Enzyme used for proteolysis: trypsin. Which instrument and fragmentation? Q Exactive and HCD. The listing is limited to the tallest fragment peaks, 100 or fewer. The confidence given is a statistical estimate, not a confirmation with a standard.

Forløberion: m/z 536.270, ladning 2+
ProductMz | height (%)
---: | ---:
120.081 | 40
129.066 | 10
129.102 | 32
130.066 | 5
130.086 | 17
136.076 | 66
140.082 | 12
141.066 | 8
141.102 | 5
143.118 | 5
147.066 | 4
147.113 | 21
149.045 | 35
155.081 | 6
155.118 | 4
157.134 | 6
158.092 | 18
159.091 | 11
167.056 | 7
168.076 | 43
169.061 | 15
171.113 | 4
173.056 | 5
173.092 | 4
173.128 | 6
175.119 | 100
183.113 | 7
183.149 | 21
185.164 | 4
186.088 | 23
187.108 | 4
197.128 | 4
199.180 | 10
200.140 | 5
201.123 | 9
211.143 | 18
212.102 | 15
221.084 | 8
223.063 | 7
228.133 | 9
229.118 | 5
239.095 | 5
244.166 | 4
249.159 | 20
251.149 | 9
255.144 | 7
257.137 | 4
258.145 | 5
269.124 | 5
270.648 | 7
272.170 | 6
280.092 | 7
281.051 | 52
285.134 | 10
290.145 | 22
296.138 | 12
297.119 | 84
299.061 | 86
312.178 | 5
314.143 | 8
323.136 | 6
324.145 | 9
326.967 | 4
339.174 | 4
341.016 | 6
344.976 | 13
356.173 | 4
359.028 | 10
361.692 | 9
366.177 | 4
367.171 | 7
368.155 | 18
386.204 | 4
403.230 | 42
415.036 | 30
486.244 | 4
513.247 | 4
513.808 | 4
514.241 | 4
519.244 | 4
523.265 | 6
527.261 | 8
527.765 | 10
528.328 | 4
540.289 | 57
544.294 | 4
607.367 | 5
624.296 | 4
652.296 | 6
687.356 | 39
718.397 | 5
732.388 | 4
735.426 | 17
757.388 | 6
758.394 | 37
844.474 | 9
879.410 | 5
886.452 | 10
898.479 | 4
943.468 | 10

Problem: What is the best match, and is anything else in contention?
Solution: QGQAFHLDR - 99%

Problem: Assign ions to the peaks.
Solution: 175.119 -> y1, 297.119 -> b3-NH3, 540.289 -> y4, 168.076 -> b2-H2O, 403.230 -> y3, 120.081 -> immonium F, 687.356 -> y5, 758.394 -> y6, 186.088 -> b2, 290.145 -> y2, 368.155 -> b4-NH3, 158.092 -> a2, 169.061 -> b2-NH3, 296.138 -> b3-H2O, 285.134 -> int(FH), 943.468 -> y8, 886.452 -> y7, 527.765 -> parent-H2O 2+ M+1, 201.123 -> int(LD-CO), 251.149 -> int(HL), 527.261 -> parent-H2O 2+, 314.143 -> b3, 270.648 -> y4 2+, 367.171 -> b4-H2O, 523.265 -> y4-NH3, 879.410 -> b8-H2O, 229.118 -> int(LD), 366.177 -> int(HLD), 514.241 -> b5-H2O, 356.173 -> int(AFH), 257.137 -> int(FH-CO), 513.247 -> int(FHLD), 386.204 -> y3-NH3

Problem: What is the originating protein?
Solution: Inner nuclear membrane protein Man1 (Lemd3, Q9WU40), residues 776 to 784.

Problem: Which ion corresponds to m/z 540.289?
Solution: m/z 540.289 corresponds to y4, i.e. the last 4 residues (HLDR), charge 1+.

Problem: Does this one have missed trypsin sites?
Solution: Missed sites: 0.

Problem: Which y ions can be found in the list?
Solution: y1, y2, y3, y4, y5, y6, y7 and y8.